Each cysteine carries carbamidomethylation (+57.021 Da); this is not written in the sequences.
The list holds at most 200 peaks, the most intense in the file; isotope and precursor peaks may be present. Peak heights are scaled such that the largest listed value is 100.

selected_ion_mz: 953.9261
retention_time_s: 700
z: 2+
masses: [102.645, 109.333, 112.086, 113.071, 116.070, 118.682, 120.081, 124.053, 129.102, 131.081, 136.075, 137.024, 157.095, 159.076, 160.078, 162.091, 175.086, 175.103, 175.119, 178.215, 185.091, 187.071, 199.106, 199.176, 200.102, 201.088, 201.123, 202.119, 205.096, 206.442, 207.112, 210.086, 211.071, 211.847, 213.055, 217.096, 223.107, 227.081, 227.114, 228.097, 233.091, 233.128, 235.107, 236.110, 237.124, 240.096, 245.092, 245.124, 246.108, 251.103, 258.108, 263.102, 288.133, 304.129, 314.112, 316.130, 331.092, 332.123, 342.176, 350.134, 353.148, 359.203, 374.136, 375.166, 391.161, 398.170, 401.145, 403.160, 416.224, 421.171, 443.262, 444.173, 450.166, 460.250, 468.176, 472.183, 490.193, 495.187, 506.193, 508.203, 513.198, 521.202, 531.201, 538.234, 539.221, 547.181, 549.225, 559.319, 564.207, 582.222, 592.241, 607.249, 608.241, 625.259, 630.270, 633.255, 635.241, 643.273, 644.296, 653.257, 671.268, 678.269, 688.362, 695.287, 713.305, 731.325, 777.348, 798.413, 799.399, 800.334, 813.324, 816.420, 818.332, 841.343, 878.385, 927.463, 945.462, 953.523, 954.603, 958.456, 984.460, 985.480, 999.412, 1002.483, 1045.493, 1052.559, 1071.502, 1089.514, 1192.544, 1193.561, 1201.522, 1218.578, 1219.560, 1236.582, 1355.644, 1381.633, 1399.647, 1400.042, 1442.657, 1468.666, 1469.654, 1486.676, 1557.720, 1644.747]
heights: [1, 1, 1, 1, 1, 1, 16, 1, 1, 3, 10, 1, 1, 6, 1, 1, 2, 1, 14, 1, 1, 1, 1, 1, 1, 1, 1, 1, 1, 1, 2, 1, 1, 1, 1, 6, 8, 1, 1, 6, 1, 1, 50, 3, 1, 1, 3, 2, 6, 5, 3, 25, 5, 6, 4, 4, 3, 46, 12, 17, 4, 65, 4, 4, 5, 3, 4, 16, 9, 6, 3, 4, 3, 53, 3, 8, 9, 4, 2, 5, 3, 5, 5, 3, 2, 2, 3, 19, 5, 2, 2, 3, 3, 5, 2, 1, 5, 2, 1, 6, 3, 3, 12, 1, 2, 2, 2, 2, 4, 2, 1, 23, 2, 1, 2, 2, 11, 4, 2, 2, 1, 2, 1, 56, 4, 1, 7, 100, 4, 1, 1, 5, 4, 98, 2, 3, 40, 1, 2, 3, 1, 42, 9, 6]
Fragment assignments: 112.086 [imm(R-17)], 120.081 [imm(F)], 131.081 [int. SA-28], 136.075 [imm(Y)], 157.095 [int. PS-28], 159.076 [int. SA], 160.078 [int. SA isotope], 175.119 [y1], 185.091 [int. PS], 187.071 [int. GE], 199.106 [int. TP], 201.123 [int. VT], 223.107 [int. SY-28], 228.097 [int. SAS-18], 233.091 [int. SY-18], 235.107 [a2], 236.110 [a2 isotope], 240.096 [int. EQ-18], 245.092 [b2-18], 245.124 [y2-17], 246.108 [int. SAS], 251.103 [int. SY], 258.108 [int. EQ], 263.102 [b2], 332.123 [b3-18], 342.176 [y3-17], 350.134 [b3], 359.203 [y3], 398.170 [int. SYF], 403.160 [b4-18], 421.171 [b4], 444.173 [int. GEQE], 460.250 [y4], 490.193 [b5-18], 508.203 [b5], 559.319 [y5], 643.273 [a6], 653.257 [b6-18], 671.268 [b6], 688.362 [y6], 798.413 [y7-18], 799.399 [y7-17], 816.420 [y7], 818.332 [b7], 945.462 [y8], 1002.483 [y9], 1071.502 [y10-18], 1089.514 [y10], 1218.578 [y11-18], 1219.560 [y11-17], 1236.582 [y11], 1381.633 [y12-18], 1399.647 [y12], 1468.666 [y13-18], 1486.676 [y13], 1557.720 [y14], 1644.747 [y15]
Best hit: DFSASYFSGEQEVTPSR (firm)
Mods: none | Formula: C83H119N21O31 | Precursor mass error: -0.2 ppm | Cleavages seen: 14 of 16 | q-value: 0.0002

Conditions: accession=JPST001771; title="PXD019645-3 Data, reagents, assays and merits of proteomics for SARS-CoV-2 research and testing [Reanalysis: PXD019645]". Cell lysates digested, peptides fractionated into many fractions (possibly stable isotope labelled), analysed by LC-MS/MS on an Orbitrap Fusion Lumos; reanalysed with MaxQuant. The digest was prepared with trypsin. Instrument = Orbitrap Fusion Lumos.